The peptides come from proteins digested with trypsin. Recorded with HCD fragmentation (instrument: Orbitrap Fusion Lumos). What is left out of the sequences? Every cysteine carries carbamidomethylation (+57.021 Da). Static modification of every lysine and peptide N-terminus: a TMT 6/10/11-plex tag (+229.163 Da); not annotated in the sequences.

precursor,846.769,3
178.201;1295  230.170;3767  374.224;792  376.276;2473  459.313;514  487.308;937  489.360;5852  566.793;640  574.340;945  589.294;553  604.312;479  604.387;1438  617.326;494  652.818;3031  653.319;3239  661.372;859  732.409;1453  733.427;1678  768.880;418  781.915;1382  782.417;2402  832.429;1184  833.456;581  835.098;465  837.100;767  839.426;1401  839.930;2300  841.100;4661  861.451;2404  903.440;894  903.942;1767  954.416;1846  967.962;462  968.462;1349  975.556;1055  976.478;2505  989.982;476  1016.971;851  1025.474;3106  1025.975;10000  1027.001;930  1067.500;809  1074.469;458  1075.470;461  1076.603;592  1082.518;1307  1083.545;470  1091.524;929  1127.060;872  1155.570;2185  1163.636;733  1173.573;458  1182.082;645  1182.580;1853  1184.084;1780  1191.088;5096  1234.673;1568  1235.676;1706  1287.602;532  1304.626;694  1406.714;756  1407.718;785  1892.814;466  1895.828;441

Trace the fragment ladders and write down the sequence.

Precursor: m/z 846.769; charge: 3+; neutral mass: 2537.285 Da.

y series from the C-terminal end, starting value H2O + H+ (19.018):
y1 376.276: +357.258 = K(+229.16)
y2 489.360: +113.084 = L/I
y3 604.387: +115.027 = D
y4 733.427: +129.040 = E
y6 975.556: +242.129 = a gap consistent with E + L/I
y7 1076.603: +101.047 = T
y8 1163.636: +87.033 = S
y9 1234.673: +71.037 = A
y11 1406.714: +172.041 = a gap consistent with D + G
Interval from the last y ion to the full peptide (MH+): 1131.58 = an unassigned stretch

b ladder from the N-terminus, baseline proton = 1.007:
b2 374.224: +373.217 = a gap consistent with G + S, after taking off the terminal +229.16
b3 487.308: +113.084 = L/I
b4 574.340: +87.032 = S
b5 661.372: +87.032 = S
b6 732.409: +71.037 = A
b7 861.451: +129.042 = E
b8 976.478: +115.027 = D
b? 1304.626: +328.148 = an unassigned stretch

Joining the ladders at b 976.478 and y 1406.714: 156.11 = R

From these steps alone: <gap 373.217>LSSAEDR<gap 172.041>AST<gap 242.129>EDLK. Any L could be I.

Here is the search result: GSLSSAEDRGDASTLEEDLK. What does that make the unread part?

373.217: [+229.1629]-GS, 373.216 by calculation
172.041: GD, 172.048 by calculation
242.129: LE, 242.127 by calculation
Peptide mass: 2537.286 Da (calculated).

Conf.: 0.99
Annotation: intact tag at 230.170, b2 at 374.224, y1 at 376.276, a3 at 459.313, b3 at 487.308, y2 at 489.360, b9++ at 566.793, b4 at 574.340, y3 at 604.387, b11++ at 652.818, b11++ M+1 at 653.319, b5 at 661.372, b6 at 732.409, y4 at 733.427, y12++ at 781.915, y12++ M+1 at 782.417, a7 at 833.456, y13++ at 839.426, y13++ M+1 at 839.930, prec-NH3+++ at 841.100, b7 at 861.451, b16++ at 903.440, y14++ at 903.942, b17++ at 967.962, y6 at 975.556, b8 at 976.478, b18++ at 1025.474, y7 at 1076.603, y8 at 1163.636, y9 at 1234.673, y9 M+1 at 1235.676, b11-NH3 at 1287.602, b11 at 1304.626, y11 at 1406.714, y11 M+1 at 1407.718